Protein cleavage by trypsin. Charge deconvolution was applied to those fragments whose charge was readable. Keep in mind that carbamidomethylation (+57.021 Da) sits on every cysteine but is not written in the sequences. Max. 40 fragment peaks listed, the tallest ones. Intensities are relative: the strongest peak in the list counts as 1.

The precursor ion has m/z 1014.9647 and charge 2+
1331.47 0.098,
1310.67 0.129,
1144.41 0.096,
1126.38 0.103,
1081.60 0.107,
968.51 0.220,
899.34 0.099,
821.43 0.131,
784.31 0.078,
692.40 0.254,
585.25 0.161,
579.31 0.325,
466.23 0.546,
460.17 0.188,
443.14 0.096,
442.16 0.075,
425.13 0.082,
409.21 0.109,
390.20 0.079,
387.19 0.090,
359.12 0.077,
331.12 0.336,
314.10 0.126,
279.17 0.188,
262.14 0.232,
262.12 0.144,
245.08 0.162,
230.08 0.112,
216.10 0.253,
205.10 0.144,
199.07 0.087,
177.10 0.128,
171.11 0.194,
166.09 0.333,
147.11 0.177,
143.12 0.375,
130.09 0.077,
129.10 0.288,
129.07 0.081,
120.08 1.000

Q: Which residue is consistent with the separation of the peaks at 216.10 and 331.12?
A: The difference is 115.02, which corresponds to aspartate (D), residue mass 115.03.

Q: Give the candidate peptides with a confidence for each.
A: TNDEMQNDLFELLGFDK (0.99)

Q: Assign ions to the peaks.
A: imm. F 120.08; y4+ 466.23; internal-LG-CO 143.12; b3+ 331.12; y5+ 579.31; y1-H2O+ 129.10; y6+ 692.40; b2+ 216.10; y2+ 262.14; y8+ 968.51; internal-LG 171.11; b4+ 460.17; y1+ 147.11; internal-DE 245.08; internal-GF 205.10; y7+ 821.43; y11+ 1310.67; internal-GF-CO 177.10; b3-NH3+ 314.10; internal-ND 230.08; y3+ 409.21; y9+ 1081.60; b4-NH3+ 443.14; b2-NH3+ 199.07; internal-LFE 390.20; y1-NH3+ 130.09; internal-NDE 359.12; b4-H2O+ 442.16

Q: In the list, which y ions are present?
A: y1, y2, y3, y4, y5, y6, y7, y8, y9 and y11.